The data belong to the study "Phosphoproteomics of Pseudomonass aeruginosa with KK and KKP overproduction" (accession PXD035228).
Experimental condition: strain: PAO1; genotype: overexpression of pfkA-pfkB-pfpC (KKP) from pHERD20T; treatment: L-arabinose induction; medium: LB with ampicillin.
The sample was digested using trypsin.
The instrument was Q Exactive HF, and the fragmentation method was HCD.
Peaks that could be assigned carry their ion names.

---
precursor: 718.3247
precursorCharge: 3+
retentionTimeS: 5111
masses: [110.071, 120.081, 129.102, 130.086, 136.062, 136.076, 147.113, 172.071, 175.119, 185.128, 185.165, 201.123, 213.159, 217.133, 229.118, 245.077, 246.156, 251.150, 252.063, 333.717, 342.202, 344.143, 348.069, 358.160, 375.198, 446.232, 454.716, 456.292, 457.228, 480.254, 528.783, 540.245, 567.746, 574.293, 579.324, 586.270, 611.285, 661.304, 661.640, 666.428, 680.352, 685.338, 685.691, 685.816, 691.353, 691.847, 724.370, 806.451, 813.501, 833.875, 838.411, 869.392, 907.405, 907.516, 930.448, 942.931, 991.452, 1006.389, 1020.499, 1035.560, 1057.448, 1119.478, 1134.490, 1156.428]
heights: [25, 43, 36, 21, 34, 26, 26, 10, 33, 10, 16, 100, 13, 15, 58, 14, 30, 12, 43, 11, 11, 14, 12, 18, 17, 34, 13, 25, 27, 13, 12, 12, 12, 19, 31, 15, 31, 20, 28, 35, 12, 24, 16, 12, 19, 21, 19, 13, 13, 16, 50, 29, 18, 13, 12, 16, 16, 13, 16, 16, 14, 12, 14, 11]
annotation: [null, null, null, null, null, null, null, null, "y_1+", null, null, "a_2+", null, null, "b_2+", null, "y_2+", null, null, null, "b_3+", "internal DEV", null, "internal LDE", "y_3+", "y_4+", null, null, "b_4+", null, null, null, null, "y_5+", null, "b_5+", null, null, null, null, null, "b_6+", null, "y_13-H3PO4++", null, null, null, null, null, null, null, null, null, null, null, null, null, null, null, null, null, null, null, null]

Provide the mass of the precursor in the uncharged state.
2151.952 Da, i.e. (m/z − 1.00728) × 3.

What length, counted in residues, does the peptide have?
It has 19 residues.

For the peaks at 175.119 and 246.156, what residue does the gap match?
Delta = 71.037; match: alanine (A) (residue mass 71.037).

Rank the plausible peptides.
DILDEVLAEGNDS(ph)QQAEAR, 99%

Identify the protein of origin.
Motility hub protein FimV (fimV, Q9HZA6), residues 894 to 912.